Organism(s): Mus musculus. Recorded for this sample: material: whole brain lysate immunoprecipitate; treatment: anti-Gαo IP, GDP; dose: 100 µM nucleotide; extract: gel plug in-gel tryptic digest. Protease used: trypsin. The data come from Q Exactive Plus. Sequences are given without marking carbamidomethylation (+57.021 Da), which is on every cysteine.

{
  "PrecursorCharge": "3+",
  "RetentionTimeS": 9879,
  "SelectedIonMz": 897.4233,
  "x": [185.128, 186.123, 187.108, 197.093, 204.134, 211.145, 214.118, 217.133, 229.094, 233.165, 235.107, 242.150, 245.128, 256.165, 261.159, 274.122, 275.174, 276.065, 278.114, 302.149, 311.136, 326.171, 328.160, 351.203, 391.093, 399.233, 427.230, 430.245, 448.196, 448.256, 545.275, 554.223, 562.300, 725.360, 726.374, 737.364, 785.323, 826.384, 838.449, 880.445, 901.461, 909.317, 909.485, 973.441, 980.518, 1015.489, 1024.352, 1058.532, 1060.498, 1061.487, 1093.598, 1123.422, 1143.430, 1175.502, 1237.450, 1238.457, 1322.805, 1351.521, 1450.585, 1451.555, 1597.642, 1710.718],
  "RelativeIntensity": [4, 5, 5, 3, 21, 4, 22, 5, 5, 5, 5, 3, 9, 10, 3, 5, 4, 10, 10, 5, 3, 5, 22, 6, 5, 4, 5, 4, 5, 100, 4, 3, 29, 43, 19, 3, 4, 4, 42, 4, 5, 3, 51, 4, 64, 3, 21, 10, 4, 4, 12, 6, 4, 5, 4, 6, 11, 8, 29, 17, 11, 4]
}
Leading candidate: VNNVFDHFSDCDFLAALYNPFGK - 90%
Formula: C124H172N30O36S
Monoisotopic mass: 2689.2271 Da
Error: +7.8 ppm
Matched intensity: 78%
Bond coverage: 17 of 22
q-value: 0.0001
Protein's organism: Mus musculus
Labelled peaks: {"185.13": "int. LA", "186.12": "a2", "187.11": "y2-NH3", "197.09": "b2-NH3", "204.13": "y2", "214.12": "b2", "217.13": "int. PF-CO", "229.09": "int. NN", "233.17": "int. FL-CO", "235.11": "int. FS", "245.13": "int. PF", "256.17": "int. LAA", "261.16": "int. FL", "276.07": "int. DC", "278.11": "int. YN", "302.15": "int. PFG", "311.14": "b3-NH3", "328.16": "b3", "351.20": "y3", "391.09": "int. DCD", "399.23": "a4", "427.23": "b4", "430.25": "y4-H2O", "448.26": "y4", "545.28": "y5-NH3", "562.30": "y5", "725.36": "y6", "826.38": "b7", "838.45": "y7", "909.49": "y8", "973.44": "b8", "980.52": "y9", "1060.50": "b9", "1093.60": "y10", "1175.50": "b10", "1450.59": "b12", "1597.64": "b13", "1710.72": "b14"}